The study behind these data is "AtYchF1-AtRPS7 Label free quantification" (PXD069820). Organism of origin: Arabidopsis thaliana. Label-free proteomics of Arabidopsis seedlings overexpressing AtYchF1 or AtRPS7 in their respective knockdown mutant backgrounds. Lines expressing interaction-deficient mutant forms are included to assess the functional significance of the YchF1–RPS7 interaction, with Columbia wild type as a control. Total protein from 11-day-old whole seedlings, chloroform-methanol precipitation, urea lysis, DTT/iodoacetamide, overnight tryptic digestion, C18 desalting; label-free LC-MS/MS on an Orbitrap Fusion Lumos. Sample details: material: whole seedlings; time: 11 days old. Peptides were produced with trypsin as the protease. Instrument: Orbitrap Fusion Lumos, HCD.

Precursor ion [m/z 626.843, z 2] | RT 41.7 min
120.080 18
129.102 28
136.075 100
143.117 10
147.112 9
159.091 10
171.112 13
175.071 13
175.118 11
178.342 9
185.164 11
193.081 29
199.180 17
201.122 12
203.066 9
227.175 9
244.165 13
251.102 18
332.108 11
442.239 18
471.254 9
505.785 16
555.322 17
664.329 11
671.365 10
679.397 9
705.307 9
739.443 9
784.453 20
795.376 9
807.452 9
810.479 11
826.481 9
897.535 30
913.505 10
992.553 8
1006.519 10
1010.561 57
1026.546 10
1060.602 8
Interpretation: LKNDISLLYSS 0.99
Modifications: none | Molecular formula: C56H93N13O19 | Calculated mass: 1251.6711 Da | Share of listed intensity explained: 34% | Bonds covered: 5 of 10 | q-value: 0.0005 | Observed mass: 1251.671 Da
Fragment ions: imm. Y at 136.075; b8 at 897.535; y2 at 193.081; b7 at 784.453; y2-H2O at 175.071; b6 at 671.365; b4 at 471.254; b9 at 1060.602